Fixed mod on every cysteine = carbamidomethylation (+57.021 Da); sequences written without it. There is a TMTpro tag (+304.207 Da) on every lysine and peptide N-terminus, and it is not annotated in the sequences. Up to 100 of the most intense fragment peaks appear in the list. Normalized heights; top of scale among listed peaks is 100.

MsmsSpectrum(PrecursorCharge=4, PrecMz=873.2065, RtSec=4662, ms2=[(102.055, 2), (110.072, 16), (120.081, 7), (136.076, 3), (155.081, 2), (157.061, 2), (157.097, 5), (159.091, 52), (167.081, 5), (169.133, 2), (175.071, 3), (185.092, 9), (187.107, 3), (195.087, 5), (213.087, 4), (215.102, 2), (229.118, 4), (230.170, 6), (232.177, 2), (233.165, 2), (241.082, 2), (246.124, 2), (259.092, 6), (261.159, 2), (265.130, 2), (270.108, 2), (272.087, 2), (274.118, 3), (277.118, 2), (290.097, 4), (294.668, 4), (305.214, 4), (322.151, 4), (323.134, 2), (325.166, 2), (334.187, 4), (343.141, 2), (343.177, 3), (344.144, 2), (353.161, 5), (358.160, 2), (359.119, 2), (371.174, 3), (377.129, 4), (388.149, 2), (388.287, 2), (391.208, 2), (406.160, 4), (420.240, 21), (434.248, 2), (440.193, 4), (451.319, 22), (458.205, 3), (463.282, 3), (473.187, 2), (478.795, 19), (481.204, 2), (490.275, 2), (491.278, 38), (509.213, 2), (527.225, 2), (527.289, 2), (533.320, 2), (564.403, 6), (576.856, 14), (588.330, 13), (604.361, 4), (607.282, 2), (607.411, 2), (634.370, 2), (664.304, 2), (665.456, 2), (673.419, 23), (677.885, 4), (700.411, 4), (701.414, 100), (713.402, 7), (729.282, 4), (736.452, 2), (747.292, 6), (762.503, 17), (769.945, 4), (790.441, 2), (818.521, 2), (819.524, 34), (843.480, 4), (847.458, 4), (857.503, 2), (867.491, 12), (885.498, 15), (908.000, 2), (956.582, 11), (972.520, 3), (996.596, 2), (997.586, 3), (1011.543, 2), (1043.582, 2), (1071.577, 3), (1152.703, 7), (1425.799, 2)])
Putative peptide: DAPLPSWSSSDVEEFIASDPVHGPTLK 99%
Chemical formula: C145[13C]14H243N33[15N]4O50 | Calculated mass: 3488.7961 Da | Error: +0.2 ppm | Bond coverage: 20 of 26
Peak annotations: 102.06 -> E immonium; 110.07 -> H immonium; 120.08 -> F immonium; 155.08 -> GP internal; 157.06 -> SS-H2O internal; 157.10 -> PS-CO internal; 159.09 -> W immonium; 167.08 -> PS-H2O internal; 175.07 -> SS internal; 185.09 -> PS internal; 187.11 -> DV-CO internal; 195.09 -> HG internal; 213.09 -> DP internal; 215.10 -> DV internal; 229.12 -> VE internal; 233.17 -> FI-CO internal; 241.08 -> EE-H2O internal; 246.12 -> SW-CO internal; 259.09 -> EE internal; 261.16 -> FI internal; 272.09 -> SSD-H2O internal; 274.12 -> SW internal; 277.12 -> EF internal; 290.10 -> SSD internal; 305.21 -> whole tag; 334.19 -> PVH internal; 344.14 -> DVE internal; 358.16 -> VEE internal; 377.13 -> SSSD internal; 388.15 -> EEF-H2O internal; 391.21 -> PVHG internal; 406.16 -> EEF internal; 420.24 -> b1; 451.32 -> y1; 458.21 -> PSWS internal; 463.28 -> a2; 473.19 -> DVEE internal; 478.80 -> y6^2; 491.28 -> b2; 564.40 -> y2; 576.86 -> y8^2; 588.33 -> b3; 634.37 -> y9^2; 665.46 -> y3; 673.42 -> a4; 677.89 -> y10^2; 701.41 -> b4; 713.40 -> y11^2; 762.50 -> y4; 769.95 -> y12^2; 819.52 -> y5; 843.48 -> y13^2; 857.50 -> a6; 867.49 -> b6-H2O; 885.50 -> b6; 908.00 -> y14^2; 956.58 -> y6; 972.52 -> y15^2; 1043.58 -> a7; 1071.58 -> b7; 1152.70 -> y8; 1425.80 -> y11

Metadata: This sample is of Arabidopsis thaliana origin. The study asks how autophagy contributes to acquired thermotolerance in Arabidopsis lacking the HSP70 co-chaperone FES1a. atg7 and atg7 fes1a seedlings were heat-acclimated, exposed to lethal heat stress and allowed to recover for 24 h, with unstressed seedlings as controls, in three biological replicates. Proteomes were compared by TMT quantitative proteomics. Sample details: material: seedlings; medium: MS solid medium. Enzymatic digestion was performed using trypsin. For these measurements the instrument was Q Exactive HF and fragmentation was done by HCD.